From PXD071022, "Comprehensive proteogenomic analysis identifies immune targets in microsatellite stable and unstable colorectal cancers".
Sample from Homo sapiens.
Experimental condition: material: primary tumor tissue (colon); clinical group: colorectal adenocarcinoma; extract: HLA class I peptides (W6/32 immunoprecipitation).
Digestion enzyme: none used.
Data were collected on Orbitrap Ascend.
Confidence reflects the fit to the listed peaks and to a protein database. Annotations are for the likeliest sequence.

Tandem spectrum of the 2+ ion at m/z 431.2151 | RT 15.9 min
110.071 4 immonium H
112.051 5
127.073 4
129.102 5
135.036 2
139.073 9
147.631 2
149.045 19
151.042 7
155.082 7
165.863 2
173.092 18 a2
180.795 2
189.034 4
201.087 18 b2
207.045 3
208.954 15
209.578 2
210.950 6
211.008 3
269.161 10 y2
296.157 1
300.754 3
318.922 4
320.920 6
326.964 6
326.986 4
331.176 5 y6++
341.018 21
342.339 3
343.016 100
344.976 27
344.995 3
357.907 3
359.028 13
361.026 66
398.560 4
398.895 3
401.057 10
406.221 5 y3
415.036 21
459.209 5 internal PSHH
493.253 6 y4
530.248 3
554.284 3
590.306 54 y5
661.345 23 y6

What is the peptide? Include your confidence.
{"AEAPSHHL": "99%"}

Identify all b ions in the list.
b2.

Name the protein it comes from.
TBC1 domain family member 5 (TBC1D5, Q92609), residues 501 to 508.

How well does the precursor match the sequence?
With a calculated m/z of 431.2143, the error comes to +1.8 ppm.

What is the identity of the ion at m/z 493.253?
The ion observed at m/z 493.253 is y4. It represents the last 4 residues (SHHL), charge 1+.